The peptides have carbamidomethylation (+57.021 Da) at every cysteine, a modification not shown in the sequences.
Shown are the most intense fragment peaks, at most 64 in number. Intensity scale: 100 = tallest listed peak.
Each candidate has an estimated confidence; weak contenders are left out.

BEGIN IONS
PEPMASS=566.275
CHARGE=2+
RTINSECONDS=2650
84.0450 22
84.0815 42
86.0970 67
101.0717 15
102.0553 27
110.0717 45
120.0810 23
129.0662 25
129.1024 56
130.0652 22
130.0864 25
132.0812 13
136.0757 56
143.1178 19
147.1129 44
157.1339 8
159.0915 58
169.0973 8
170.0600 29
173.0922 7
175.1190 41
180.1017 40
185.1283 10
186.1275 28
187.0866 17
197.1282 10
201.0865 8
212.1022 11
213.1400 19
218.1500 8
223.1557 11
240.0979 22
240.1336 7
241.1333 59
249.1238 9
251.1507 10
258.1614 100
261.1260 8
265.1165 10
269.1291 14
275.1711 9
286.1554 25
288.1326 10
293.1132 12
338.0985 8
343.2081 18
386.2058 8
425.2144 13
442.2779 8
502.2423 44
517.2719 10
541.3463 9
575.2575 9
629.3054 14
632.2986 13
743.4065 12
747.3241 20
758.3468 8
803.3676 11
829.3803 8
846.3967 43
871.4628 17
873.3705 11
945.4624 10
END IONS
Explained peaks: 84.0450 imm. Q-NH3, 84.0815 imm. K-NH3, 101.0717 imm. Q, 129.1024 y1-H2O, 130.0864 y1-NH3, 147.1129 y1, 159.0915 imm. W, 258.1614 a2, 275.1711 y2, 286.1554 b2, 386.2058 y3-NH3, 517.2719 y4, 632.2986 y5, 747.3241 y6, 846.3967 y7, 945.4624 y8
Match: WVVDDNQQK
Match probability: 99%
Theoretical neutral mass: 1130.5356 Da | Explained intensity: 36% | Backbone bonds with an ion: 7 of 8 | Organism: Caenorhabditis elegans | Observed mass: 1130.535 Da

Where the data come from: The study covers Caenorhabditis elegans and Homo sapiens. Digestion protease: trypsin. Instrument used: Q Exactive HF. Fragmentation used: HCD.